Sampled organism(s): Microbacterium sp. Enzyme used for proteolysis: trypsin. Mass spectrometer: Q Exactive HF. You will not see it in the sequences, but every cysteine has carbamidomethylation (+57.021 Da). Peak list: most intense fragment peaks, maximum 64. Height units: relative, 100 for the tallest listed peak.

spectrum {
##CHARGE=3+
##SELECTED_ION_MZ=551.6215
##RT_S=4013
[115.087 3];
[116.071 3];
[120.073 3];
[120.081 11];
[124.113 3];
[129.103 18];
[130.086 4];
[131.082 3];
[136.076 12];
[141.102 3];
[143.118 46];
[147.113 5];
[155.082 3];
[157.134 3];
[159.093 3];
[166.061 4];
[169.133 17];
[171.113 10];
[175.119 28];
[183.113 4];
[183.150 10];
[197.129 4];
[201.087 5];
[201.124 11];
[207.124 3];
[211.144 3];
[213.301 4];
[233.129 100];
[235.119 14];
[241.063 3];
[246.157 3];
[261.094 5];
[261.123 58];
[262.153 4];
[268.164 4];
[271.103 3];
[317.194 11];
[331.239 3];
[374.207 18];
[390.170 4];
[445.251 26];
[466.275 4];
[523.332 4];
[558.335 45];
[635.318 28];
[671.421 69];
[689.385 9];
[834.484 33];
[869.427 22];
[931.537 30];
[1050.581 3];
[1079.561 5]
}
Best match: M(+15.99)LEALPLPHPFESR
Assignment confidence: almost certain, 99%
PTMs: oxidation on M1; Chemical formula: C75H117N19O21S; Theoretical neutral mass: 1651.8392 Da; Precursor error: +2.1 ppm; Bonds covered: 7 of 13; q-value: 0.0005; Precursor neutral mass: 1651.843 Da
Fragment matches: 175.119 [y1+]; 262.153 [y2+]; 635.318 [y5+]; 869.427 [y7+]; 1079.561 [y9+]; 261.123 [b2+]; 390.170 [b3+]; 197.129 [b2-CH4SO+]; 233.129 [a2+]; 120.081 [imm F]
Another precursor seems to contribute: GLPYLLQAAR (2+), giving 171.113 [b2+]; 246.157 [y2+]; 268.164 [b3+]; 317.194 [y3+]; 445.251 [y4+]; 558.335 [y5+]; 671.421 [y6+]; 834.484 [y7+]; 931.537 [y8+]